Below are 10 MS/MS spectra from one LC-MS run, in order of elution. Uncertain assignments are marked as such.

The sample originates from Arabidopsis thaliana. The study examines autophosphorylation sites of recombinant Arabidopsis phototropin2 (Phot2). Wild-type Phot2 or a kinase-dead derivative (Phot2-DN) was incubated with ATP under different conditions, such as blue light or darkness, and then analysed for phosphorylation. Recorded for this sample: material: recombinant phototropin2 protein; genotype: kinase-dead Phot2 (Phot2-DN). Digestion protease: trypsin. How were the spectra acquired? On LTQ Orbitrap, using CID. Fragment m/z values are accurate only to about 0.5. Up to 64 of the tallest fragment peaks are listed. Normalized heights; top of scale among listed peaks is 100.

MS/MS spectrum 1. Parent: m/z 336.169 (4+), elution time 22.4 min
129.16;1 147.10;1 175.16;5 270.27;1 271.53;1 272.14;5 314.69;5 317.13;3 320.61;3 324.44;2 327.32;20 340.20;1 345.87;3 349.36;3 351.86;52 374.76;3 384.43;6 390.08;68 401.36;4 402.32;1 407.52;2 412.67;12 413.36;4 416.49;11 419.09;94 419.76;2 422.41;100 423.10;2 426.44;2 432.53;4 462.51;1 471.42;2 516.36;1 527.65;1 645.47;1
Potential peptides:
#1 SSN(deam)NRHEDLLR | 60%
#2 SSNN(deam)RHEDLLR | 30%
Localization is not certain.
Precursor neutral mass: 1340.647 Da
Annotated peaks for the first candidate: 419.09 y10³⁺, 390.08 y9³⁺ or b10³⁺, 351.86 y8³⁺, 401.36 y3, 349.36 b6²⁺, 471.42 b8²⁺, 402.32 y3 13C

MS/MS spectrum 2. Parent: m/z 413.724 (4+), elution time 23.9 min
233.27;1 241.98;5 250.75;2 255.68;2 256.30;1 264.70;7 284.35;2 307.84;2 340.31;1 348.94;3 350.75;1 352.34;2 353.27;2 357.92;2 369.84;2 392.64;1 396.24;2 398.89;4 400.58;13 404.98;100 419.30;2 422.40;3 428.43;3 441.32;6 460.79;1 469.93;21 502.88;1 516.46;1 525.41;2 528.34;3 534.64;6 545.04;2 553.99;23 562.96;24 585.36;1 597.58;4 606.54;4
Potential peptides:
#1 KIQASGETVGLHHFK | 99%
Explained intensity: 71%
Backbone bonds with an ion: 5 of 14
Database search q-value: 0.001
Precursor neutral mass: 1650.867 Da
Annotated peaks: 404.98 y11³⁺, 562.96 y10²⁺, 553.99 y10-H2O²⁺, 469.93 y8²⁺, 441.32 b4, 241.98 b2, 606.54 y11²⁺, 528.34 b5, 419.30 y7²⁺

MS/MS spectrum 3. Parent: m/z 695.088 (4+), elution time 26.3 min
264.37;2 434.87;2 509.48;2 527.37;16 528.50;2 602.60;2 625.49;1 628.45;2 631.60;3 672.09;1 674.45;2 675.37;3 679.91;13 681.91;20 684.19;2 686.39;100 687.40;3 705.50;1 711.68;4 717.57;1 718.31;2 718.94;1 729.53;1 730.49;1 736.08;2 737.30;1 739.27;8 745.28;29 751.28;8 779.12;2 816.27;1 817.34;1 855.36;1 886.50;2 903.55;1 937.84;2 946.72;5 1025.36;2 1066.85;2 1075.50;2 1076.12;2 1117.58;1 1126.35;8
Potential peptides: unidentified
Precursor neutral mass: 2776.323 Da

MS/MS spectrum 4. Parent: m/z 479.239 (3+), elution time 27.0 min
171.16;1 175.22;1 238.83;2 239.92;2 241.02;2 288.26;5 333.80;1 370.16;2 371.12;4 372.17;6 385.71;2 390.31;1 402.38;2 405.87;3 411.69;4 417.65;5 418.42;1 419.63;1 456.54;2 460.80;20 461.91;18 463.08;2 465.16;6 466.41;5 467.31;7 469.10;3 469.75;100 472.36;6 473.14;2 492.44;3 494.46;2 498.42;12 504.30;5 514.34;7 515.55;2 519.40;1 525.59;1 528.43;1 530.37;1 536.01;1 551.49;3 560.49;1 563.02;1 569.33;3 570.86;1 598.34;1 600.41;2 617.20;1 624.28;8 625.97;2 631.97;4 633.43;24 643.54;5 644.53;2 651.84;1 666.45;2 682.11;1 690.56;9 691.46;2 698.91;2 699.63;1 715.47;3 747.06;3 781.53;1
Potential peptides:
#1 AVKPDSGDDGISFK | 90%
Explained intensity: 10%
Backbone bonds with an ion: 4 of 13
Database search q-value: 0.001
Precursor neutral mass: 1434.695 Da
Peptide ends: one end was not made by the enzyme
Annotated peaks: 633.43 y12²⁺, 551.49 y5, 569.33 y11²⁺, 666.45 y6

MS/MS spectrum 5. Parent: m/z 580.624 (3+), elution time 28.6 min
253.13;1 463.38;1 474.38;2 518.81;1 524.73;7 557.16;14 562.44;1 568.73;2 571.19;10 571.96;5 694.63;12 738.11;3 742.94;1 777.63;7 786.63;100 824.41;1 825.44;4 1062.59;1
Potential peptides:
#1 APPSPLN(deam)DAESLSERR | 80%
#2 something else | 20%
Precursor neutral mass: 1738.850 Da
Annotated peaks: 786.63 y14²⁺, 557.16 y15³⁺, 694.63 y12²⁺, 777.63 y14-H2O²⁺, 524.73 y14³⁺, 738.11 y13²⁺

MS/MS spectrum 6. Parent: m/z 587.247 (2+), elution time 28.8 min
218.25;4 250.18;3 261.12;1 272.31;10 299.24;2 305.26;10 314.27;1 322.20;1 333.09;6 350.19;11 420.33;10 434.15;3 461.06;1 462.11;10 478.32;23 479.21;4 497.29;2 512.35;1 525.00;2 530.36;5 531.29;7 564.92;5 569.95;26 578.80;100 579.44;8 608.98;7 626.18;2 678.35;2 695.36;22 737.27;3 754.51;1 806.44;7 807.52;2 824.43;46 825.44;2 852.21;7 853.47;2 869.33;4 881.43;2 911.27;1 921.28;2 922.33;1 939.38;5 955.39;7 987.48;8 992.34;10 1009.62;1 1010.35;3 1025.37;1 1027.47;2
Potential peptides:
#1 W(diox)MEFQDSAK | 75%
#2 WM(diox)EFQDSAK | 10%
Localization is not certain.
Precursor neutral mass: 1172.479 Da
Annotated peaks for the first candidate: 824.43 y7, 478.32 y8²⁺, 695.36 y6, 350.19 b2, 305.26 y3, 420.33 y4, 852.21 b6-NH3, 531.29 y5-NH3, 806.44 y7-H2O, 955.39 y8, 333.09 b2-NH3, 530.36 y5-H2O, 939.38 b7-NH3, 869.33 b6, 479.21 b3, 218.25 y2, 737.27 b5-NH3, 1010.35 b8-NH3, 825.44 y7 13C, 626.18 b4, 807.52 y7-H2O 13C, 1027.47 b8

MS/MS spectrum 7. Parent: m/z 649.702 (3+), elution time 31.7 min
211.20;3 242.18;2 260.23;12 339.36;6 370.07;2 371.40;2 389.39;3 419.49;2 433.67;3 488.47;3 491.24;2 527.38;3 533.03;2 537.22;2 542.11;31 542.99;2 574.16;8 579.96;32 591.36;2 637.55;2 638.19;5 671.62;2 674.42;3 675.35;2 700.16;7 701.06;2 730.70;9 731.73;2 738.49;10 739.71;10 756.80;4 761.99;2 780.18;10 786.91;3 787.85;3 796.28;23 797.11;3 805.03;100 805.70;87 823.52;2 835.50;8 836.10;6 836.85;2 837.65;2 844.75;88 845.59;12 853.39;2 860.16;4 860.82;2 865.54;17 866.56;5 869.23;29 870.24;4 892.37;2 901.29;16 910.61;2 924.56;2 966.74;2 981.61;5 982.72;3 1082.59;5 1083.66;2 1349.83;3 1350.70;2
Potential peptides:
#1 PIKPLGSGDTGSVHLVELK | 99%
Explained intensity: 68%
Backbone bonds with an ion: 11 of 18
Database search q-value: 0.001
Precursor neutral mass: 1946.084 Da
Annotated peaks: 805.03 y16²⁺, 844.75 b17²⁺, 579.96 y17³⁺, 542.11 y10²⁺, 869.23 y17²⁺, 796.28 y16-H2O²⁺ or y16-NH3²⁺, 865.54 b9, 901.29 b18²⁺, 260.23 y2, 738.49 y6, 780.18 b16²⁺, 730.70 b15²⁺, 835.50 b17-H2O²⁺, 700.16 y14²⁺, 339.36 b3, 866.56 b9 13C, 1082.59 y10, 981.61 y9, 860.16 y17-H2O²⁺, 488.47 y4, 211.20 b2, 982.72 y9 13C, 389.39 y3, 924.56 y8, 1083.66 y10 13C

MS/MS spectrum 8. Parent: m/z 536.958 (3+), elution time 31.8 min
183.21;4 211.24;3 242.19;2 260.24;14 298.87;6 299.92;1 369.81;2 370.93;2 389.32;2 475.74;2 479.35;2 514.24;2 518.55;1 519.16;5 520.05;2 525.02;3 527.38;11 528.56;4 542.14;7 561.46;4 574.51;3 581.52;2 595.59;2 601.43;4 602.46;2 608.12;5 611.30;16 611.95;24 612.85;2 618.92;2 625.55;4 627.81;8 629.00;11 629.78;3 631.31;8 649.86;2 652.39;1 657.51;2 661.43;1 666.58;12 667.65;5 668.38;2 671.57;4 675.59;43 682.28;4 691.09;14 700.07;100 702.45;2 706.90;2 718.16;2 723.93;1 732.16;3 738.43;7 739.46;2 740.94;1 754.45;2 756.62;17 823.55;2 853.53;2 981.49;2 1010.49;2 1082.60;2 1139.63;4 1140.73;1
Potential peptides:
#1 PLGSGDTGSVHLVELK | 99%
Explained intensity: 68%
Backbone bonds with an ion: 11 of 15
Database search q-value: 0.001
Precursor neutral mass: 1607.852 Da
Annotated peaks: 700.07 y14²⁺, 675.59 b14²⁺, 756.62 y15²⁺, 611.30 b13²⁺ or b7-NH3, 691.09 y14-H2O²⁺, 260.24 y2, 666.58 b14-H2O²⁺, 527.38 b6, 627.81 y12²⁺, 738.43 y6, 542.14 y10²⁺, 183.21 a2, 601.43 y5, 561.46 b12²⁺, 528.56 b6 13C, 671.57 y13²⁺, 211.24 b2, 732.16 b15²⁺, 981.49 y9, 242.19 y2-H2O, 739.46 y6 13C, 853.53 b10-H2O, 602.46 y5 13C

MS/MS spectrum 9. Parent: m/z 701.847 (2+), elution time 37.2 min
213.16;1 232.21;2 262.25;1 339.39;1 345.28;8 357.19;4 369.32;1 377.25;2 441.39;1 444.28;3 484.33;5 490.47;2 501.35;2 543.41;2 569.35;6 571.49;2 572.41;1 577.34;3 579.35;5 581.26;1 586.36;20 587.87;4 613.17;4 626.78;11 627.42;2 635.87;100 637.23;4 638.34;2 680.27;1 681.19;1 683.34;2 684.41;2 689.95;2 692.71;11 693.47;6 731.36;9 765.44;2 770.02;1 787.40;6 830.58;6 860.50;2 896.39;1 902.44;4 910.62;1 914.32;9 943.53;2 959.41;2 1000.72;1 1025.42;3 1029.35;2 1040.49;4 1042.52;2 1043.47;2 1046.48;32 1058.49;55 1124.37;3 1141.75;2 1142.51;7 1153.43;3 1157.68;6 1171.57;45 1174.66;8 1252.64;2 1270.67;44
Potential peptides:
#1 DIKWEDDGVLVN | 99%
Explained intensity: 79%
Backbone bonds with an ion: 10 of 11
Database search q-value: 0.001
Precursor neutral mass: 1401.679 Da
Peptide ends: one end was not made by the enzyme
Annotated peaks: 635.87 b11²⁺, 1058.49 b9, 1171.57 b10, 1270.67 b11, 1046.48 y9, 586.36 b10²⁺, 626.78 b11-H2O²⁺, 692.71 precursor-H2O²⁺, 731.36 y7, 1174.66 y10, 345.28 y3, 1157.68 y10-NH3, 787.40 b6, 484.33 y5-NH3, 357.19 b3, 1040.49 b9-H2O, 902.44 b7, 587.87 y10²⁺, 1153.43 b10-H2O, 444.28 y4, 232.21 y2, 543.41 b4, 959.41 b8, 501.35 y5

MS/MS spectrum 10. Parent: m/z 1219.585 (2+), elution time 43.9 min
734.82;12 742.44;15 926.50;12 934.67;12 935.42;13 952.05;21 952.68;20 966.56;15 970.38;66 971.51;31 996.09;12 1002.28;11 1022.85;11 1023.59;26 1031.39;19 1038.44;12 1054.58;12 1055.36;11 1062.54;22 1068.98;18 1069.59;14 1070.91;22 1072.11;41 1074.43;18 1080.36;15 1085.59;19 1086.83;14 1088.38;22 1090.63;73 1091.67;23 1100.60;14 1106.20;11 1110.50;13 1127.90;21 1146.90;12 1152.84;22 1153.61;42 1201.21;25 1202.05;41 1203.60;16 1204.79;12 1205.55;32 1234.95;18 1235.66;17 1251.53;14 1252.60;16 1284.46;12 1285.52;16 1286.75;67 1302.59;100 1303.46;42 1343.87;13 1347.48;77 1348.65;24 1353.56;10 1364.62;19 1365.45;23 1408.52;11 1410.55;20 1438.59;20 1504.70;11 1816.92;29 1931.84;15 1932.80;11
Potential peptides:
#1 DIKW(ox)EDDGVLVNSTDLDIDLF | 35%
#2 something else | 65%
Precursor neutral mass: 2437.155 Da
Annotated peaks: 1286.75 b11, 1816.92 b16, 1152.84 y10, 1364.62 y12, 1074.43 b9, 1931.84 b17, 1251.53 y11, 1038.44 y9, 1932.80 b17 13C